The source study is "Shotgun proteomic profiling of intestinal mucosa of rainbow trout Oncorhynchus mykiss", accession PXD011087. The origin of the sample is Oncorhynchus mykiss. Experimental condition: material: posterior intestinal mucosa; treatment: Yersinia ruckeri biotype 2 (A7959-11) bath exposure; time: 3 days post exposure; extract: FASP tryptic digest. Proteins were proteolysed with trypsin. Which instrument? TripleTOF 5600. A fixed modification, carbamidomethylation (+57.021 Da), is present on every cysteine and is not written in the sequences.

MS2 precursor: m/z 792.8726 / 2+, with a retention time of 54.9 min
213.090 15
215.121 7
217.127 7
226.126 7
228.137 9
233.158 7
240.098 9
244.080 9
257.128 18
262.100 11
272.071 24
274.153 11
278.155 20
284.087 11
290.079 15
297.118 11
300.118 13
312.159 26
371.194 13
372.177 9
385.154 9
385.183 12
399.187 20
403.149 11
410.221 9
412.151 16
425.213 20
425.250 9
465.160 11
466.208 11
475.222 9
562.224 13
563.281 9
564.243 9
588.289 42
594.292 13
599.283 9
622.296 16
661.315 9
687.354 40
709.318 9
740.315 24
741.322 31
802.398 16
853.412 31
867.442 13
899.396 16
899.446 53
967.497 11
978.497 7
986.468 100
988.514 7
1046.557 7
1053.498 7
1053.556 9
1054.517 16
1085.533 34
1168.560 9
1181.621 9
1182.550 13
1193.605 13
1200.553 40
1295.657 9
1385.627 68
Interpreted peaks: 278.155 y2 +MK | 588.289 y4 +YF | 687.354 y5 +V | 899.446 y7 +PD | 986.468 y8 +S | 1085.533 y9 +V | 1200.553 y10 +D | 1385.627 y12 +GQ | 257.128 b3 +AQG | 385.183 b4 +Q | 599.283 b6 +DV | 1182.550 y10-H2O | 240.098 b3-NH3 | 213.090 int PD | 300.118 int SPD | 312.159 int PDV | 399.187 int DVSP | 475.222 int PDVY
Peptide: AQGQDVSPDVYFMK
Reliability: secure
PTMs: none
Molecular formula: C70H105N17O23S
Precursor mass error: +1.0 ppm
Bond coverage: 9 of 13